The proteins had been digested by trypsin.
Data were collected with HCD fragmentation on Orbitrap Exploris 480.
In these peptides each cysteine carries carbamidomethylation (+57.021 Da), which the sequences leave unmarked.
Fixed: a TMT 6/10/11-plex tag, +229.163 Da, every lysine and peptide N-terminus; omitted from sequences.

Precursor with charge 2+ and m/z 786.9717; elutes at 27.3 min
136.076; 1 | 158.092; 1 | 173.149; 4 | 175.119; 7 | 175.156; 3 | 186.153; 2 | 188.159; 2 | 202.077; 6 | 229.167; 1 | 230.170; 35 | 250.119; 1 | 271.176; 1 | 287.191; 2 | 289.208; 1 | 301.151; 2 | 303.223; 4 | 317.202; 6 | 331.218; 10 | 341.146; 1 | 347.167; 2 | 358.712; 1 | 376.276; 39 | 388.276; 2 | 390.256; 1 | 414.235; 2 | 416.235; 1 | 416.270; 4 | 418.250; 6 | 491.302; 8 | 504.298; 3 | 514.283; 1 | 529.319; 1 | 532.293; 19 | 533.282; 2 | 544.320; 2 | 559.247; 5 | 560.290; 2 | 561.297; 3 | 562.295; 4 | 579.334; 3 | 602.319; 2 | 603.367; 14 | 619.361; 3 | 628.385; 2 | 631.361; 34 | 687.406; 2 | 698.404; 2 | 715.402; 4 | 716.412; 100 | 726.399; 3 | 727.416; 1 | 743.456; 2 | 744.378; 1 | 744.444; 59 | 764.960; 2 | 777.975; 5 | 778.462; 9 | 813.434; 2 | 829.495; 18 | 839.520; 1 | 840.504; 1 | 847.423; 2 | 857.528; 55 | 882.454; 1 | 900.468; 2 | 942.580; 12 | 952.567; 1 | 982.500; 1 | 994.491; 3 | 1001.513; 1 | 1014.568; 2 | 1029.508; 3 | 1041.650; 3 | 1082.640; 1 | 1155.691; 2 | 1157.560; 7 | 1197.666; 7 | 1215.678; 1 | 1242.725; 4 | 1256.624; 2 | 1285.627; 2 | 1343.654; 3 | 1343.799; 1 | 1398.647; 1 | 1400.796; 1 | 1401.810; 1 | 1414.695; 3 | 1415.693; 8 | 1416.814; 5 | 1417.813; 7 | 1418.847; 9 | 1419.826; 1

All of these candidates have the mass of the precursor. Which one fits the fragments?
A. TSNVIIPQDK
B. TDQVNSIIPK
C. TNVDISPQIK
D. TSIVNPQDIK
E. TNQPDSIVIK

Final answer: A, TSNVIIPQDK. Series b and y, matched ions: 17 for A, 4 for B, 5 for C, 8 for D and 4 for E.

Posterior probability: 99%
Peak identities:
230.170: whole tag
301.151: internal-SNV
303.223: a(1)
331.218: b(1)
341.146: internal-PQD
376.276: y(1)
390.256: a(2)
414.235: internal-SNVI
418.250: b(2)
491.302: y(2)
504.298: a(3)
514.283: b(3)-H2O
532.293: b(3)
603.367: a(4)
619.361: y(3)
631.361: b(4)
698.404: y(4)-H2O
716.412: y(4)
727.416: b(5)-NH3
744.444: b(5)
778.462: prec-NH3++
829.495: y(5)
839.520: b(6)-H2O
840.504: b(6)-NH3
857.528: b(6)
942.580: y(6)
1041.650: y(7)
1082.640: b(8)
1155.691: y(8)
1197.666: b(9)
1242.725: y(9)